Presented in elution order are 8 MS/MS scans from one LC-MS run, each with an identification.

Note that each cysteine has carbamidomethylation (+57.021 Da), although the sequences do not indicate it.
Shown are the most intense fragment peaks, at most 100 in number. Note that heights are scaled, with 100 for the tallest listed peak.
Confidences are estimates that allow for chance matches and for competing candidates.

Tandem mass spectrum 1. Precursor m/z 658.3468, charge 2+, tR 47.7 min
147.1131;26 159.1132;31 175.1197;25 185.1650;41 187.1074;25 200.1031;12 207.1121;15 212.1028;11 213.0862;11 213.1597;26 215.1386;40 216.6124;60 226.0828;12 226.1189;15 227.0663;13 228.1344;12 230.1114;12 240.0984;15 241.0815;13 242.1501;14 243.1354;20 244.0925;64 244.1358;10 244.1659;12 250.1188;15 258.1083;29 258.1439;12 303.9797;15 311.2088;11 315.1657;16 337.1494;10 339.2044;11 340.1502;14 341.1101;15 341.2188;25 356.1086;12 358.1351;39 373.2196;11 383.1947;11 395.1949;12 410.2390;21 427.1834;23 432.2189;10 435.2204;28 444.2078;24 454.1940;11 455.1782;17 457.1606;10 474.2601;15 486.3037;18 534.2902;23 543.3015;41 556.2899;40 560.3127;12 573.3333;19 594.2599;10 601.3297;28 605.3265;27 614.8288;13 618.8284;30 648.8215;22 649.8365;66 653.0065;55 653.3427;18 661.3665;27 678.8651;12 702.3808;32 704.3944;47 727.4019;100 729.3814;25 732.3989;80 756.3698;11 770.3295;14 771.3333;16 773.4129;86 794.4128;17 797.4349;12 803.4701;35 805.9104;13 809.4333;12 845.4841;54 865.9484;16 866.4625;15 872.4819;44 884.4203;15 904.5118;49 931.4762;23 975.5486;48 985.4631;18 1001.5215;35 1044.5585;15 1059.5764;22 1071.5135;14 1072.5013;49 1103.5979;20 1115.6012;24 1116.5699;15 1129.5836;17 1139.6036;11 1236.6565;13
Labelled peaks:
y1+ 175.1197
y5+ 573.3333
y6+ 702.3808
y7+ 773.4129
y8+ 872.4819
y9+ 1001.5215
y10+ 1129.5836
y11++ 614.8288
b2+ 187.1074
b3+ 315.1657
b4+ 444.2078
y10-H2O++ 556.2899
b4-NH3+ 427.1834
a2+ 159.1132
p-NH3++ 649.8365
Plausible peptides: {"SVQEVAEVEAVR": "99%"}
Molecular formula: C55H94N16O21 | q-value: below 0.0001 | Organism: Bos taurus | Measured neutral mass: 1314.679 Da
Likely also present: VLQATVVAVGSGSK (2+), giving y1+ 147.1131, b2+ 213.1597, b3+ 341.2188, y5+ 435.2204, y6+ 534.2902, y7+ 605.3265, y8+ 704.3944, y10+ 904.5118, y11+ 975.5486, y12+ 1103.5979

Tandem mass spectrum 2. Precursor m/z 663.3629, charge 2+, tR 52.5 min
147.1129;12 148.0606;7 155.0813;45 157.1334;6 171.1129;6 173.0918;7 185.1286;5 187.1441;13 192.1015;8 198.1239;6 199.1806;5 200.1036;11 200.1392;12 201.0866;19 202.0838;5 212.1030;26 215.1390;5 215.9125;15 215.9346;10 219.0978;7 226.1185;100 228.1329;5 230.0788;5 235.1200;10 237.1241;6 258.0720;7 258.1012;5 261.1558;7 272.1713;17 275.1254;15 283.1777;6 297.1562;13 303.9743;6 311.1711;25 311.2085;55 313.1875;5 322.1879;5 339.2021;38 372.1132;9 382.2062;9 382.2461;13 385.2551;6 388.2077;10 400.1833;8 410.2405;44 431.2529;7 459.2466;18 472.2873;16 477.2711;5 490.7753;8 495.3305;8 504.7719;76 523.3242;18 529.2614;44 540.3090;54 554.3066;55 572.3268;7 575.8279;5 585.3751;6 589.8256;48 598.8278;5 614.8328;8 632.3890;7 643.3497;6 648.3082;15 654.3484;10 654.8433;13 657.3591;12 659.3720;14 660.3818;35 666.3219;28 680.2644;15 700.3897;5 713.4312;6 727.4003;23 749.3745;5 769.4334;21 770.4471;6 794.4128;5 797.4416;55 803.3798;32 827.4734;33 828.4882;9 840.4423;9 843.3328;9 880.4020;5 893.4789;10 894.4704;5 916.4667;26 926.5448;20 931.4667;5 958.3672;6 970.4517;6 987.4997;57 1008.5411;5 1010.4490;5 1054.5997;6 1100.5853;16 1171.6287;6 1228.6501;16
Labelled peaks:
y2+ 272.1713
y3+ 385.2551
y4+ 472.2873
y5+ 585.3751
y6+ 713.4312
y7+ 827.4734
y8+ 926.5448
y9+ 1054.5997
b2+ 201.0866
b4+ 400.1833
a2+ 173.0918
p-NH3++ 654.8433
Plausible peptides: {"AEAQVNQISLPR": "90%"}
Molecular formula: C56H96N18O19 | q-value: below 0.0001 | Organism: Bos taurus | Measured neutral mass: 1324.711 Da

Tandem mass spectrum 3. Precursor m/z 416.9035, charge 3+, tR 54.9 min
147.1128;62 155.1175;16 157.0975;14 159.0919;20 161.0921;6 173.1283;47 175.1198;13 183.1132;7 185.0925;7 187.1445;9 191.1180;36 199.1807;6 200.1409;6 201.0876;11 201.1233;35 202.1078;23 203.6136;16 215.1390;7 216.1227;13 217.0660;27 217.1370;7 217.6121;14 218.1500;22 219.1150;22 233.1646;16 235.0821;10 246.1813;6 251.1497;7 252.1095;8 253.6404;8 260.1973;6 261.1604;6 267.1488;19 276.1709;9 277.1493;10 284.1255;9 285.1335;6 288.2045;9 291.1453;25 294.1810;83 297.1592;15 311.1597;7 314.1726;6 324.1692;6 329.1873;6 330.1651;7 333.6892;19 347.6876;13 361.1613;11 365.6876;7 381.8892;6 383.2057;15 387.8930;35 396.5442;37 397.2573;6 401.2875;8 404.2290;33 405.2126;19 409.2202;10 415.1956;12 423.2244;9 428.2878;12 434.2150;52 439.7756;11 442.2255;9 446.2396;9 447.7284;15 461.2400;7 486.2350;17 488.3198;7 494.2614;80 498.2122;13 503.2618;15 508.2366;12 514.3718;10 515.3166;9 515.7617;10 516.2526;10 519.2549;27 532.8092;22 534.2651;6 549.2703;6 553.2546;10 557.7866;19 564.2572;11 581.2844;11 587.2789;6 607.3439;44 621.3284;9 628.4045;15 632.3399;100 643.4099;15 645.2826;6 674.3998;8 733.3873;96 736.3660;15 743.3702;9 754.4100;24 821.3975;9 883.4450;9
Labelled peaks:
y1+ 147.1128
y2+ 218.1500
y4+ 428.2878
y5+ 515.3166
y6+ 628.4045
y8++ 439.7756
y10++ 532.8092
y11+++ 387.8930
b2+ 185.0925
y2-H2O+ 200.1409
y2-NH3+ 201.1233
a2+ 157.0975
Plausible peptides: {"SPADLHLSPLAK": "90%"}
Molecular formula: C56H93N15O17 | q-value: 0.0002 | Organism: Bos taurus | Measured neutral mass: 1247.689 Da
Likely also present: M(ox)VNHFIAEFK (3+), giving y2+ 294.1810, y3+ 423.2244, y4+ 494.2614, b4+ 498.2122, y5+ 607.3439, b5+ 645.2826, y6+ 754.4100

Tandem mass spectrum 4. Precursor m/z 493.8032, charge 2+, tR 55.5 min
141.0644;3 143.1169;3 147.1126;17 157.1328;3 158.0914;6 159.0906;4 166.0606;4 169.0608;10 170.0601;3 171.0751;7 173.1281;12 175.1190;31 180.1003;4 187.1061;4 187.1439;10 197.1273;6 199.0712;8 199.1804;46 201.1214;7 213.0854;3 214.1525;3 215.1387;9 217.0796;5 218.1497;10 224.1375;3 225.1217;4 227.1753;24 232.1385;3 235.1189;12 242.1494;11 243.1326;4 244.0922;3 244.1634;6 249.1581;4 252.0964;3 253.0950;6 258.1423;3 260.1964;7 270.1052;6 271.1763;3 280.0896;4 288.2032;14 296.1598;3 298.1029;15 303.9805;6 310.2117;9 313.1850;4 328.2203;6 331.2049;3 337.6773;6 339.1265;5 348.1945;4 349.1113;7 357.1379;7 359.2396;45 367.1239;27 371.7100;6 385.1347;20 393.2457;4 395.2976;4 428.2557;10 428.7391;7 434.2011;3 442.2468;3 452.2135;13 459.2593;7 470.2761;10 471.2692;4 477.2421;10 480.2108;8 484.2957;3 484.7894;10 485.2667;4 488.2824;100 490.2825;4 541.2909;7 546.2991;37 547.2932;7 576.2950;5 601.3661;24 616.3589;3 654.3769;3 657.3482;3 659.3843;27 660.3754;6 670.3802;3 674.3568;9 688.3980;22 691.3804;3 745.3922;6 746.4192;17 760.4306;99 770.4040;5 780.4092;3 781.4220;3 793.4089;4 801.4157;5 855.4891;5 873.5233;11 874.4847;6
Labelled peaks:
y1+ 175.1190
y2+ 232.1385
y3+ 331.2049
y4+ 459.2593
y5+ 546.2991
y6+ 659.3843
y7+ 760.4306
y8+ 873.5233
b2+ 227.1753
b3+ 328.2203
y1-NH3+ 158.0914
y4-NH3+ 442.2468
y7-H2O++ 371.7100
y8-H2O+ 855.4891
y8-H2O++ 428.2557
b3-H2O+ 310.2117
a2+ 199.1804
p-H2O++ 484.7894
Plausible peptides: {"ILTLSQVGR": "99%"}
Molecular formula: C43H79N13O13 | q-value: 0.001 | Organism: Bos taurus | Measured neutral mass: 985.592 Da

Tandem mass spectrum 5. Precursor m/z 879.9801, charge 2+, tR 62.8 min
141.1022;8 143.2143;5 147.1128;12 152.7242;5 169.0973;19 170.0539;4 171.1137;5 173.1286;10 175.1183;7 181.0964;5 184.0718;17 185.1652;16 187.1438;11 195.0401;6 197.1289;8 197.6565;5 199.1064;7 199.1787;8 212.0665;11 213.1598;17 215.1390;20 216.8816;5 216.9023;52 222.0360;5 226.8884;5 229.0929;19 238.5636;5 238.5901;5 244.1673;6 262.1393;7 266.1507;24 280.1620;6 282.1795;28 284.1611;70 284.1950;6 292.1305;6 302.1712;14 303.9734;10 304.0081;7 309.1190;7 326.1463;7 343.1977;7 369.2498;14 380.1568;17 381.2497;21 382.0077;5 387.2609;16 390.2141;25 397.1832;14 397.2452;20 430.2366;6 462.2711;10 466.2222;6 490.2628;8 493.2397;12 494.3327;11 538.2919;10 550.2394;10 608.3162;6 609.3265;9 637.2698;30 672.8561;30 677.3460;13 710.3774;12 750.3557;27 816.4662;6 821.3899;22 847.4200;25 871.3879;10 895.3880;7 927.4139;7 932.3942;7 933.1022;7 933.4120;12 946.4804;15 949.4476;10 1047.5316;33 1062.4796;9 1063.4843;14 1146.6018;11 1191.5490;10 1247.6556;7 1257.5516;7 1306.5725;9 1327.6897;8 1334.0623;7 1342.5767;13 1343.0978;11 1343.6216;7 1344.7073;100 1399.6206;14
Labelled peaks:
y1+ 147.1128
y2+ 262.1393
y7+ 847.4200
y8+ 946.4804
y9+ 1047.5316
y10+ 1146.6018
y11+ 1247.6556
y12+ 1344.7073
y12++ 672.8561
b2+ 215.1390
b3+ 302.1712
y3-H2O+ 343.1977
y12-NH3+ 1327.6897
b2-H2O+ 197.1289
b3-H2O+ 284.1611
b4-H2O+ 397.2452
a2+ 187.1438
Plausible peptides: {"ITSLPTVTVTQEQVDK": "99%"}
Molecular formula: C76H131N19O28 | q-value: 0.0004 | Organism: Bos taurus | Measured neutral mass: 1757.946 Da
Likely also present: NNPAIVIIGNNGQIHYDHQNDGANQALSSCQR (4+), giving y1+ 175.1183, b2+ 229.0929, b3+ 326.1463, b4+ 397.1832, y4+ 550.2394, y5+ 637.2698, y6+ 750.3557, y7+ 821.3899, y8+ 949.4476, y11+ 1191.5490, y12+ 1306.5725

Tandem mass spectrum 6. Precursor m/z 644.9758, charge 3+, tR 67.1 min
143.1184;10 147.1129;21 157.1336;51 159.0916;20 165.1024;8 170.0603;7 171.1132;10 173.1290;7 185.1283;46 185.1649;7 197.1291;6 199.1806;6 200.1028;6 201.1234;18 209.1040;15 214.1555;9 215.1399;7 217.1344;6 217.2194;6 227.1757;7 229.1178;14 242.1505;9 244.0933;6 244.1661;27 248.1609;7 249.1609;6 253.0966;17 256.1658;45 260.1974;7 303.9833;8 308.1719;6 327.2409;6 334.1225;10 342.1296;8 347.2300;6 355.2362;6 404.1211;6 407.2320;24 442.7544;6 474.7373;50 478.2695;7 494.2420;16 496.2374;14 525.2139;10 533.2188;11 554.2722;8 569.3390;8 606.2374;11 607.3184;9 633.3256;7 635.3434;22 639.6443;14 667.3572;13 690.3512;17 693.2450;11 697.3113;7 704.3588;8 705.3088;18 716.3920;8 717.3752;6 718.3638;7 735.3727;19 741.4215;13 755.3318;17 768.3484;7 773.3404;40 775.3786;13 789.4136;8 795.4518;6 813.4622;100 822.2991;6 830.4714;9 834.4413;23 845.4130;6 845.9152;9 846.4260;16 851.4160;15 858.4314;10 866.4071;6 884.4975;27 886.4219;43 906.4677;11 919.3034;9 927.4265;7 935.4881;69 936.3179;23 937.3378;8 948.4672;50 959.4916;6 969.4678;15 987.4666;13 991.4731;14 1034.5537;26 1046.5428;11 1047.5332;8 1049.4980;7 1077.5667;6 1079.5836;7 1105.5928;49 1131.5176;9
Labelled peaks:
y1+ 147.1129
y2+ 260.1974
y5+ 569.3390
y7+ 813.4622
y7++ 407.2320
y8+ 884.4975
y8++ 442.7544
b2+ 334.1225
b4+ 533.2188
b5+ 693.2450
b6+ 822.2991
y7-H2O+ 795.4518
b7-NH3+ 919.3034
immonium W 159.0916
Plausible peptides: {"WM(ox)QACENLAPFHTALK": "99%"}
Molecular formula: C86H129N23O24S2 | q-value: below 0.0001 | Organism: Bos taurus | Measured neutral mass: 1931.906 Da
Likely also present: AIAVTVQEMVTK (2+), giving b2+ 185.1283, y2+ 248.1609, b3+ 256.1658, y3+ 347.2300, b4+ 355.2362, y4+ 478.2695, y6+ 735.3727, y7+ 834.4413, y8+ 935.4881, y9+ 1034.5537, y10+ 1105.5928

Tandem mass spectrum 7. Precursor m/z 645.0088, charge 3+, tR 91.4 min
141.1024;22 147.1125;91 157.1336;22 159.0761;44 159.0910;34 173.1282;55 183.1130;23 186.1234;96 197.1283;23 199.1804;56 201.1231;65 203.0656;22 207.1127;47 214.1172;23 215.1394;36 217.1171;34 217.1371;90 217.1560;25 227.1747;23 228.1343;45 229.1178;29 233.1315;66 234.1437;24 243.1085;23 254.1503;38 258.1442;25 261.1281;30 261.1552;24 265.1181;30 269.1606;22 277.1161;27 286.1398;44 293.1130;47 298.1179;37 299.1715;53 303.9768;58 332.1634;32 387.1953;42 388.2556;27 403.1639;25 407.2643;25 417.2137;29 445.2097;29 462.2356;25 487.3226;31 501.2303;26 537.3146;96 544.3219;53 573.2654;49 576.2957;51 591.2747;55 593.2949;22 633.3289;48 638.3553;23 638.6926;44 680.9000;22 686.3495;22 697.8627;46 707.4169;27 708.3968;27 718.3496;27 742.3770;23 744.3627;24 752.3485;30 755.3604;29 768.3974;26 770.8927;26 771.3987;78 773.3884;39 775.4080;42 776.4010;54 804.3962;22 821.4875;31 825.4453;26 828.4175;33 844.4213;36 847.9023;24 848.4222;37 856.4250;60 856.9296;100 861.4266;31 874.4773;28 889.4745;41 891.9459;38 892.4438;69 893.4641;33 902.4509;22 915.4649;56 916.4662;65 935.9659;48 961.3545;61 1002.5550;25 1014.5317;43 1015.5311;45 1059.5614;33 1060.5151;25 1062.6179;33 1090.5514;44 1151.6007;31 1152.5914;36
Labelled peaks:
y1+ 147.1125
y3+ 388.2556
y4+ 487.3226
y6+ 775.4080
y7+ 874.4773
y9+ 1090.5514
b2+ 227.1747
b5+ 633.3289
y2-NH3+ 258.1442
b7-H2O+ 825.4453
a2+ 199.1804
Plausible peptides: {"LLQDYPITDVCQVLQK": "90%"}
Molecular formula: C86H141N21O27S | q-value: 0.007 | Organism: Bos taurus | Measured neutral mass: 1932.005 Da

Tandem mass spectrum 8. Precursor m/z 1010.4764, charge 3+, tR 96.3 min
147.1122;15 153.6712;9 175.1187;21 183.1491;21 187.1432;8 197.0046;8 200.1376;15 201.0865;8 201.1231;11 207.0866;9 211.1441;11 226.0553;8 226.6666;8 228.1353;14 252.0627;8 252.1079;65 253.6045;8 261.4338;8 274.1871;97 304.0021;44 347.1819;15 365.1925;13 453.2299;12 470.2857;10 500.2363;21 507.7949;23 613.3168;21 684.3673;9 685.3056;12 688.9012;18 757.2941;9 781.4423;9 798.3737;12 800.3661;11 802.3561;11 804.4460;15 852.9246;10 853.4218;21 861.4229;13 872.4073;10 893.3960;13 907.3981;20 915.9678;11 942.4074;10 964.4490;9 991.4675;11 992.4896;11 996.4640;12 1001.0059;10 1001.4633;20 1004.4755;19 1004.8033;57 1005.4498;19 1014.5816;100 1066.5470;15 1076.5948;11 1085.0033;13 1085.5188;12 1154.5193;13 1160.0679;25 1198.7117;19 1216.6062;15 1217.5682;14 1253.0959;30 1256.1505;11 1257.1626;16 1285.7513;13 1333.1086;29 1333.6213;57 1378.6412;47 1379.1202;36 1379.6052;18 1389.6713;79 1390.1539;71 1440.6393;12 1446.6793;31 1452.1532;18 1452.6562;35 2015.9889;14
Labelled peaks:
y1+ 175.1187
y2+ 274.1871
y7+ 861.4229
y15++ 915.9678
y19++ 1160.0679
y21++ 1253.0959
y22++ 1333.1086
y23++ 1389.6713
y24++ 1446.6793
b2+ 252.1079
b3+ 365.1925
b15++ 907.3981
b18++ 1085.0033
b23++ 1378.6412
b3-H2O+ 347.1819
p-H2O+++ 1004.4755
p-NH3+++ 1004.8033
y22++ iso1 1333.6213
Plausible peptides: {"HNLCGETEEEMIRVDILENQVMDVR": "90%"}
Molecular formula: C124H205N37O45S3 | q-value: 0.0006 | Measured neutral mass: 3028.407 Da

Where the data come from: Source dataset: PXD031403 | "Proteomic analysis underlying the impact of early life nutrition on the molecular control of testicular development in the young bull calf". This sample is of Bos taurus origin. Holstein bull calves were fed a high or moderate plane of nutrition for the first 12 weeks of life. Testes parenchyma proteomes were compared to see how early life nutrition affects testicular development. Sample details: material: testes parenchyma. Protein digestion was performed with trypsin. Measured on Q Exactive (HCD).